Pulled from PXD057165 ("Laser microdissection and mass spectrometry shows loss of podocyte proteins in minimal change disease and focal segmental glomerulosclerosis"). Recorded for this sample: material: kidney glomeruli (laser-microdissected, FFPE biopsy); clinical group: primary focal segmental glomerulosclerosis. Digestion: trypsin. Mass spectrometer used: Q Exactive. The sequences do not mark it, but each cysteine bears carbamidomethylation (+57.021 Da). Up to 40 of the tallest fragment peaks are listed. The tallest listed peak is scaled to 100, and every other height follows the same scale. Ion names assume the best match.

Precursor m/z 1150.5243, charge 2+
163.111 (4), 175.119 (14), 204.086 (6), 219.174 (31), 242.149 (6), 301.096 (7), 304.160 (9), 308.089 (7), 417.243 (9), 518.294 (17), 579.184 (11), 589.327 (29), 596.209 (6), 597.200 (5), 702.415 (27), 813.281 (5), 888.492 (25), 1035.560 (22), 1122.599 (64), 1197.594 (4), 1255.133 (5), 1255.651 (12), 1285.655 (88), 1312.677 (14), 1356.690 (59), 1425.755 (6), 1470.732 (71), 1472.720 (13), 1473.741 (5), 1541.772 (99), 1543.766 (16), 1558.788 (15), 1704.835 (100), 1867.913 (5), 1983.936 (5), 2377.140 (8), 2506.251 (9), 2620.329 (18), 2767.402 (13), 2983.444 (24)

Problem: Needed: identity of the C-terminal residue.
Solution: It is arginine (R).

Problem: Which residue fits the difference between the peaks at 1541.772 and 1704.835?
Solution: Observed difference: 163.063. Matching residue: tyrosine (Y). Residue mass: 163.063.

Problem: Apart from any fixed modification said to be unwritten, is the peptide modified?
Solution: Modifications to report: none.

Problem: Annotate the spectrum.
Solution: y1 +R = 175.119, y2 +E = 304.160, y3 +I = 417.243, y4 +T = 518.294, y5 +A = 589.327, y6 +L = 702.415, y7 +W = 888.492, y8 +F = 1035.560, y9 +S = 1122.599, y10 +Y = 1285.655, y11 +A = 1356.690, y12 +N = 1470.732, y13 +A = 1541.772, y14 +Y = 1704.835, y15 +Y = 1867.913, b5 = 596.209, b3-H2O = 301.096, b5-NH3 = 579.184, b7-NH3 = 813.281

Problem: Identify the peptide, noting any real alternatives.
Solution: {"GTCNYYANAYSFWLATIER": "confident"}

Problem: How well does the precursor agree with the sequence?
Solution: The m/z should be 1150.5257 in theory, so the error is -1.2 ppm.

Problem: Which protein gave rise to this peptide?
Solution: Collagen alpha-1(IV) chain (COL4A1, P02462), residues 1620 to 1638.